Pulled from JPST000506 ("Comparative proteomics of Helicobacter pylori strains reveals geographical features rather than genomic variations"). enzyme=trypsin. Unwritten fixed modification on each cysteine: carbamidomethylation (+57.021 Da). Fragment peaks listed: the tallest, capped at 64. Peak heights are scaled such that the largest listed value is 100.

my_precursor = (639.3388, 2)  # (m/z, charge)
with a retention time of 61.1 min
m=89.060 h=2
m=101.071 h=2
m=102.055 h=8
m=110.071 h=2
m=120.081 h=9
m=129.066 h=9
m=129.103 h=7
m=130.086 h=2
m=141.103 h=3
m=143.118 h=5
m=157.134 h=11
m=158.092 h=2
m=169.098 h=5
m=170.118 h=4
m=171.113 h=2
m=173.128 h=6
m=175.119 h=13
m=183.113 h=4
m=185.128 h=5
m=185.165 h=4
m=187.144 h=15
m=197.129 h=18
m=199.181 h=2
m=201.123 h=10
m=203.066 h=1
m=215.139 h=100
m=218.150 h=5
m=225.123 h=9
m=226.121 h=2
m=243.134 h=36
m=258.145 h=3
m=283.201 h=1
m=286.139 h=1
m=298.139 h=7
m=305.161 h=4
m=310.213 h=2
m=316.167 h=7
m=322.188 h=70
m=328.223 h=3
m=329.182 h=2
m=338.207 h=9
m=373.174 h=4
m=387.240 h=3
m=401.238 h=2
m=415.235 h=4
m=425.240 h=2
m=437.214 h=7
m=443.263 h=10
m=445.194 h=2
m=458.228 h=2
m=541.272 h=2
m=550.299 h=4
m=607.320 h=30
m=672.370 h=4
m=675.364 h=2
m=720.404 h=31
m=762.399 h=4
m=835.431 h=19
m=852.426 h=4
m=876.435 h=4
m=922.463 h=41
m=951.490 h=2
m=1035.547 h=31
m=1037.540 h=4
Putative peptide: EILSDLGLDFR
Certainty: 99%
Chemical formula: C57H92N14O19
Calculated monoisotopic mass: 1276.6663 Da
Intensity explained: 74%
Taxon: Helicobacter pylori
Measured neutral mass: 1276.663 Da
Residues whose order the peaks leave open: E1-I2
Marked peaks:
a1 102.055
imm F 120.081
internal LG-CO 143.118
y1-NH3 158.092
internal LG 171.113
internal LS-CO 173.128
y1 175.119
internal LS-H2O 183.113
internal LS 201.123
internal SD 203.066
a2 215.139
b2-H2O 225.123
b2 243.134
internal DLG 286.139
y2-NH3 305.161
y2 322.188
a3 328.223
b3-H2O 338.207
internal SDLG 373.174
b4-H2O 425.240
y3 437.214
y4 550.299
y5 607.320
y6 720.404
y7 835.431
y8 922.463
y9 1035.547